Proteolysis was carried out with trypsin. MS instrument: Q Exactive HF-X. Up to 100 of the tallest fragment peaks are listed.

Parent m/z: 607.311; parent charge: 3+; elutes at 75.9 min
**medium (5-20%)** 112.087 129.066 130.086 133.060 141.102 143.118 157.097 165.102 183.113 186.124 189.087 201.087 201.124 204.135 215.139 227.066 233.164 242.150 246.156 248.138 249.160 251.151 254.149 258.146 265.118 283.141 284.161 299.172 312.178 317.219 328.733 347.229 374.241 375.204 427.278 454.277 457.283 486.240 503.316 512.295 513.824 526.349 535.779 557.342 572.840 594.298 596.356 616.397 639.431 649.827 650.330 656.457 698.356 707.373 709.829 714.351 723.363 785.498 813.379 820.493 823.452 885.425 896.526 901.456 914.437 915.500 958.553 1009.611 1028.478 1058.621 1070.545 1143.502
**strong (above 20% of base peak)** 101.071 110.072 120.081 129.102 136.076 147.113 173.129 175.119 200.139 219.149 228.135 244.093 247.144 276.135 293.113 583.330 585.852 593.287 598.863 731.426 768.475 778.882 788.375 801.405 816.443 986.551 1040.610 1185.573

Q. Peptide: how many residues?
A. It contains 16 residues.

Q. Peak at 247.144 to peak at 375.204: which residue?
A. The gap equals 128.060 and corresponds to glutamine (Q), which has a residue mass of 128.059.

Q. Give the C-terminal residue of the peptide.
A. K, that is, lysine.

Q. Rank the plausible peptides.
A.
1. VFQFIN(+0.98)GKC(+57.02)EAAHLGK	0.99

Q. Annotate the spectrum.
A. imm(Q) (101.071); imm(H) (110.072); imm(F) (120.081); y1-H2O (129.102); y1-NH3 (130.086); y1 (147.113); y2-H2O (186.124); y2 (204.135); a2 (219.149); b2 (247.144); y3 (317.219); b3 (375.204); y4 (454.277); y10^2+ (535.779); y11^2+ (593.287); y6 (596.356); y12^2+ (649.827); y12^2+ M+1 (650.330); y13-H2O^2+ (714.351); y13^2+ (723.363); y14-NH3^2+ (778.882); y8 (885.425); y10 (1070.545); y11 (1185.573)

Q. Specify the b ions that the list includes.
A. b2 and b3.